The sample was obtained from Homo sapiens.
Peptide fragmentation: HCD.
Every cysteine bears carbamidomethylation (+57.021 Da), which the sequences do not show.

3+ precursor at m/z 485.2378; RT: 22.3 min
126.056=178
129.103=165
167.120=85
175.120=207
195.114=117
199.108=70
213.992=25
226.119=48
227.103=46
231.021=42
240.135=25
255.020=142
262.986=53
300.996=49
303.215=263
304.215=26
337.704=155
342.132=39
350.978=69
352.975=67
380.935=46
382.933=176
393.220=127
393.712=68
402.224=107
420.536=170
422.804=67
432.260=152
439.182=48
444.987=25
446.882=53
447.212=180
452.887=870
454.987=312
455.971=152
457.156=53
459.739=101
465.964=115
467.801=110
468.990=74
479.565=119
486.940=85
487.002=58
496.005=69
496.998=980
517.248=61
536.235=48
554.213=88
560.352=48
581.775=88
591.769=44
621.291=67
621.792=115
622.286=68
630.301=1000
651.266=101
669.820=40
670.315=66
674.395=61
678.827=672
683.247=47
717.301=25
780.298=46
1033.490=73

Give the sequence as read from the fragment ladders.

Taking the precursor at m/z 485.2378 with its charge of 3+, we get a neutral mass of 1452.692 Da.

y ions, from the C-terminus, starting at water plus a proton (19.018):
y1 175.120: +156.102 = R
y2 303.215: +128.095 = K
y3 432.260: +129.045 = E
y4 560.352: +128.092 = K
y5 674.395: +114.043 = N
y? 1033.490: +359.095 = an unread stretch
End of the y ladder to MH+: 420.21 = an unread stretch

From a start of one proton (1.007), the b ions read from the N-terminal end:
b2 195.114: +194.107 = possibly P + P
b? 536.235: +341.121 = an unread stretch
b? 651.266: +115.031 = D

b 195.114 plus y 1033.490 differs from the neutral mass plus two protons by 226.10 = tentatively E + P, order unknown
b 536.235 plus y 1033.490 differs from the neutral mass plus two protons by 115.02 = D
b 651.266 plus y 674.395 differs from the neutral mass plus two protons by 129.05 = E

Putting the steps together: [gap 194.107][gap 226.10]DDENKEKR. This is not a full sequence.

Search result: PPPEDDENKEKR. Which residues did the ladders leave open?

- PP: calculated 194.106, observed 194.107
- PE: calculated 226.095, observed 226.10
Whole peptide: calculated 1452.684 Da, measured 1452.692.

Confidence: very strong, 99%
Matched peaks:
- a2+, 167.120
- y1+, 175.120
- b2+, 195.114
- int. PE-CO, 199.108
- int. PE, 227.103
- y2+, 303.215
- y5++, 337.704
- int. PED, 342.132
- y6-H2O++, 393.220
- y6-NH3++, 393.712
- y6++, 402.224
- y10+++, 420.536
- y3+, 432.260
- int. PPED, 439.182
- y11+++, 452.887
- int. PEDD, 457.156
- y7++, 459.739
- precursor-NH3+++, 479.565
- y8++, 517.248
- b5+, 536.235
- int. PPEDD, 554.213
- y4+, 560.352
- y9++, 581.775
- y10-H2O++, 621.291
- y10-NH3++, 621.792
- y10++, 630.301
- b6+, 651.266
- y11-H2O++, 669.820
- y11-NH3++, 670.315
- y5+, 674.395
- y11++, 678.827
- y8+, 1033.490